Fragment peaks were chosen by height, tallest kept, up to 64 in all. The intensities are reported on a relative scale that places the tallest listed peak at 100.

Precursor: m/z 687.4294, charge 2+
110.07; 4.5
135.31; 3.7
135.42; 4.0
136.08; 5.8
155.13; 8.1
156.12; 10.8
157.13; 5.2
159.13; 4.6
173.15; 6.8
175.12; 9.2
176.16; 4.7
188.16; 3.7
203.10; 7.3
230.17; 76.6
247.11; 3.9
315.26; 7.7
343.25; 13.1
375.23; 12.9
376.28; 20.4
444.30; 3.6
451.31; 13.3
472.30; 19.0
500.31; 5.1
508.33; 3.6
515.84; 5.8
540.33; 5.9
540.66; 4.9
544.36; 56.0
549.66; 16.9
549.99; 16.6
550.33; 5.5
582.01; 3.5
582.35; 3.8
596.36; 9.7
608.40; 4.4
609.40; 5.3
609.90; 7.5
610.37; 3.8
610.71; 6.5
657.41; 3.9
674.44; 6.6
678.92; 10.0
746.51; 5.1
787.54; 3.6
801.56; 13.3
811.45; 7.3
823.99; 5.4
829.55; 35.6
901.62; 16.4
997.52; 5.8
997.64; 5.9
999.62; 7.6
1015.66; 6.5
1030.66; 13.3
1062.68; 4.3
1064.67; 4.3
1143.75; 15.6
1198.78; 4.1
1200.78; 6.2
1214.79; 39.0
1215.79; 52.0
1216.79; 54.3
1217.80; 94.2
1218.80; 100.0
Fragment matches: y1+ 175.12, y3+ 375.23, b3+ 787.54, b5+ 999.62, b5++ 500.31, precursor-NH3++ 678.92, intact tag 230.17
Possible sequences:
- [+229.1629]-SLK[+229.1629]PDSIR (confidence 80%)
- none of these (confidence 20%)
Observed mass: 1372.844 Da

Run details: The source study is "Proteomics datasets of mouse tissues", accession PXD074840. Species sampled: Mus musculus. Recorded for this sample: strain: C57BL/6N; sex: male and female mixed in TMT set. The proteins had been digested by trypsin. Note that the data were acquired on Orbitrap Exploris 240 with HCD fragmentation.